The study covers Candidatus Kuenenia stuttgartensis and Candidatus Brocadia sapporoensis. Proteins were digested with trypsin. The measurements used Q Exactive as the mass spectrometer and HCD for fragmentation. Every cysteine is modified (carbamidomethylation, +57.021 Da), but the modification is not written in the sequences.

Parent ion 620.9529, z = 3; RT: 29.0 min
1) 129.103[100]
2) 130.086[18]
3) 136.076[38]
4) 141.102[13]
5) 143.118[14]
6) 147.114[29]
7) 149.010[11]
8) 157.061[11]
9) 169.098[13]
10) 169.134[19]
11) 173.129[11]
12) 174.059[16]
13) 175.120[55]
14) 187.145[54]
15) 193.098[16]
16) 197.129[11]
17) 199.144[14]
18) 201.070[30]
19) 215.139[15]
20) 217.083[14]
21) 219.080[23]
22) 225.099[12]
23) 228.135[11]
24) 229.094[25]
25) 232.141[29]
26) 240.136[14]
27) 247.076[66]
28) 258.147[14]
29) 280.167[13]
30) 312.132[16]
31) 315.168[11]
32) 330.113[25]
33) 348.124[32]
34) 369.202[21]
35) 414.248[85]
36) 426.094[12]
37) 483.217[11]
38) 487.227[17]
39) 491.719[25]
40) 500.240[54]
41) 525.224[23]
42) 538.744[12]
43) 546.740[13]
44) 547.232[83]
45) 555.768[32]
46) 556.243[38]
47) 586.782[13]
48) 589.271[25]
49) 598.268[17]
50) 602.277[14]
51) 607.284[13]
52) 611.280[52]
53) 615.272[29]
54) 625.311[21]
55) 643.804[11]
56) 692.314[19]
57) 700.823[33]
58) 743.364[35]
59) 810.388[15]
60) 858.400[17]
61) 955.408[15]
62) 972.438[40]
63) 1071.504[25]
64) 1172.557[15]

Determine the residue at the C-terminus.
Residue: arginine (R).

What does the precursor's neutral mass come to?
It comes to 1859.837 Da, via (m/z − 1.00728) × 3.

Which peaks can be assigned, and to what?
175.120 (y1+); 219.080 (a2+); 232.141 (y2+); 247.076 (b2+); 315.168 (internal-NTV); 330.113 (b3-H2O+); 348.124 (b3+); 369.202 (y3+); 483.217 (y4-NH3+); 500.240 (y4+); 586.782 (y10++); 615.272 (y5+); 643.804 (y11++); 692.314 (y12-NH3++); 700.823 (y12++); 743.364 (y6+); 858.400 (y7+); 955.408 (y8-NH3+); 972.438 (y8+); 1071.504 (y9+); 1172.557 (y10+)

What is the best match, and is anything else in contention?
MDTINNTVNDKDMHGR
How sure: almost certain, 99%
Other possibilities: none

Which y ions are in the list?
y1, y2, y3, y4, y5, y6, y7, y8, y9, y10, y11 and y12.

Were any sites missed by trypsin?
1: after K11.

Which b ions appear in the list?
b2 and b3.

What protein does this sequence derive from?
Hydrazine synthase subunit gamma (kuste2860, Q1Q0T3, Kuenenia stuttgartiensis), residues 319 to 334; it is shared, with other genes numbering 1.